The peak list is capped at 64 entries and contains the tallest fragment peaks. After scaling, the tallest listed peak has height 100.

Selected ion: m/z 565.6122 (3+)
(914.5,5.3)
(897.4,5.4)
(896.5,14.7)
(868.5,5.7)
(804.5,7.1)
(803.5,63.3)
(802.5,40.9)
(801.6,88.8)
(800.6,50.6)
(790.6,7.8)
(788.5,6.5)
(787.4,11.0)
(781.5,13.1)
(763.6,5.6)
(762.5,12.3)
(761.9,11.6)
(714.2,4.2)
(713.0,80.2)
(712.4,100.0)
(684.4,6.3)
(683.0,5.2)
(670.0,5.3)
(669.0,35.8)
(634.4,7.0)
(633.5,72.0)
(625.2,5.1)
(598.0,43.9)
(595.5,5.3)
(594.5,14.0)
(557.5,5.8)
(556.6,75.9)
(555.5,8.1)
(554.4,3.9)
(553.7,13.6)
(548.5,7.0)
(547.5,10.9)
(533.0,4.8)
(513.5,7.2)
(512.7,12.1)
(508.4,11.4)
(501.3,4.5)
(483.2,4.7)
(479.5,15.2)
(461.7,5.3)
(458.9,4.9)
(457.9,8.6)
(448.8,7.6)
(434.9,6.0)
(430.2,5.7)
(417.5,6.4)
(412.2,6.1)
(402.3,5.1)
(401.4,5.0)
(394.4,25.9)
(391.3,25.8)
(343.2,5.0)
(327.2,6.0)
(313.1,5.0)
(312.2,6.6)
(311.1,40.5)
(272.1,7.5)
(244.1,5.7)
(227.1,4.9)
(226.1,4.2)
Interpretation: N(deam)GVSAAAVKDPESYSAK 95%
PTMs: deamidation on N1 | Formula: C72H115N19O28 | Bond coverage: 11 of 16 | Taxon: Chlamydomonas reinhardtii | Neutral mass: 1693.815 Da | Stretches of unproven order: A7-V8, S13-K17
Assignments:
  244.1 a3
  272.1 b3
  391.3 y7²⁺ or b9-H2O²⁺
  412.2 b5-H2O
  430.2 b5
  457.9 b10²⁺
  501.3 b6
  508.4 y15³⁺
  512.7 y9²⁺
  553.7 y10-NH3²⁺ or y10-H2O²⁺
  555.5 y5
  598.0 y11²⁺
  633.5 y12²⁺
  669.0 y13²⁺
  684.4 y6
  712.4 y14²⁺
  761.9 y15²⁺
  781.5 y7
  790.6 y16²⁺
  896.5 y8
  914.5 b10

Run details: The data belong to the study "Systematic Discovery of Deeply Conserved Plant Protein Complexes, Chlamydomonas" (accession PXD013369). Source species: Chlamydomonas reinhardtii. The sample: run type: fraction series; strain: UTEX 2337 (cell wall-less); material: whole cells; extract: nuclear extract (CelLytic PN kit); method: size exclusion fractionation (BioSep-SEC-s4000), Orbitrap Fusion; fraction: 27. Protease for the digest: trypsin. Fragment tolerance: 0.5 m/z.